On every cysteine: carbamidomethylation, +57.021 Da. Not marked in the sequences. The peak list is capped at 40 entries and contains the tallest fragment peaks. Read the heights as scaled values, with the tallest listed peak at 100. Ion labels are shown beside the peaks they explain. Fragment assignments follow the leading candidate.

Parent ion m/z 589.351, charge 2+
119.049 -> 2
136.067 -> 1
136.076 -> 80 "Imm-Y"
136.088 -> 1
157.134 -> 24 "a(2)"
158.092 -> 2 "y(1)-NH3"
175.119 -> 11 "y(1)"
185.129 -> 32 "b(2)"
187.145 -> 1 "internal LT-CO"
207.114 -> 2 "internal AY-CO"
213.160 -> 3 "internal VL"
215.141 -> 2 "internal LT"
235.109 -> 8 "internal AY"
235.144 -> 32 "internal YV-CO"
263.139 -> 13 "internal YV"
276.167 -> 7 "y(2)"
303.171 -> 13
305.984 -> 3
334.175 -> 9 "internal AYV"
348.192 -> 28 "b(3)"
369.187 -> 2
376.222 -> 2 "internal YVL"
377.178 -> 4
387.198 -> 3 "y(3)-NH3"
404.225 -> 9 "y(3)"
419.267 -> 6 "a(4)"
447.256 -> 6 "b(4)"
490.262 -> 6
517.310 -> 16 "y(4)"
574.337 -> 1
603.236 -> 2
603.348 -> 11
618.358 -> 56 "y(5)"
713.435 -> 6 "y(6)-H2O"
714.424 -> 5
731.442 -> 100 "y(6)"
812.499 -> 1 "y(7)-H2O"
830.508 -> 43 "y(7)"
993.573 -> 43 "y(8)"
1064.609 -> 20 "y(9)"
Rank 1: IAYVLTLQTR, 0.99
Monoisotopic mass: 1176.6867 Da
Explained intensity: 92%
Backbone bonds with an ion: 9 of 9
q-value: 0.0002
From protein: Multifunctional fusion protein (gcvTPA, Q186L1)
Organism: Clostridioides difficile
Order taken from the database: none

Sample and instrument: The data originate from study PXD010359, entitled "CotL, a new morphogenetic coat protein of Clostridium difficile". Sample organism: Clostridioides difficile 630. Conditions of this sample: strain: 630; material: spores; extract: total spore proteins, urea 8 M. Proteins were subjected to digestion with trypsin. Acquired on Q Exactive HF with HCD.